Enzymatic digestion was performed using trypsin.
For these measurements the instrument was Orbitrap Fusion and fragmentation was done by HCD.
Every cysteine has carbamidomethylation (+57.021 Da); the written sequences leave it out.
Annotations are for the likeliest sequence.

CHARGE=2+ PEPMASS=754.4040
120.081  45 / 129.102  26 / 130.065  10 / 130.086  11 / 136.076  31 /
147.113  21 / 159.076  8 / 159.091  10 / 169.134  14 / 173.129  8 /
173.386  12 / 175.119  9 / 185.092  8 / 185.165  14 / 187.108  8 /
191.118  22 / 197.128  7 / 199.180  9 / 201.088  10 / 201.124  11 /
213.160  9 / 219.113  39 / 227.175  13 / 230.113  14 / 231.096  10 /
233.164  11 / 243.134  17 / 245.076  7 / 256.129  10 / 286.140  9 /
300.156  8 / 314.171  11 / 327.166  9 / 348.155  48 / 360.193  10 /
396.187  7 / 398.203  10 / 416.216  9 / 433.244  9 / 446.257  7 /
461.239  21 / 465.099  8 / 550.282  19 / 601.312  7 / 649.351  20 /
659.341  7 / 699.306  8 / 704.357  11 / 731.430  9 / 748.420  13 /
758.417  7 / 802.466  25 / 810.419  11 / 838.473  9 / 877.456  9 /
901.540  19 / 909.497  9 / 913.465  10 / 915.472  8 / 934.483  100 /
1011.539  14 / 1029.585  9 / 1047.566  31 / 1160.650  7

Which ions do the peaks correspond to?
120.08 = immonium F; 129.10 = y1-H2O; 130.09 = y1-NH3; 147.11 = y1; 173.13 = internal VT-CO; 191.12 = a2; 199.18 = internal LL-CO; 201.09 = internal AE; 201.12 = internal VT; 219.11 = b2; 227.18 = internal LL; 243.13 = internal EL; 286.14 = internal GEV; 300.16 = internal LGE; 314.17 = internal AEL; 348.16 = b3; 433.24 = a4; 461.24 = b4; 550.28 = y5; 649.35 = y6; 748.42 = y7; 877.46 = y8; 934.48 = y9; 1047.57 = y10; 1160.65 = y11

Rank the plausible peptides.
FAELLGEVVTNSTK, very high

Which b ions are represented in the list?
b2, b3 and b4.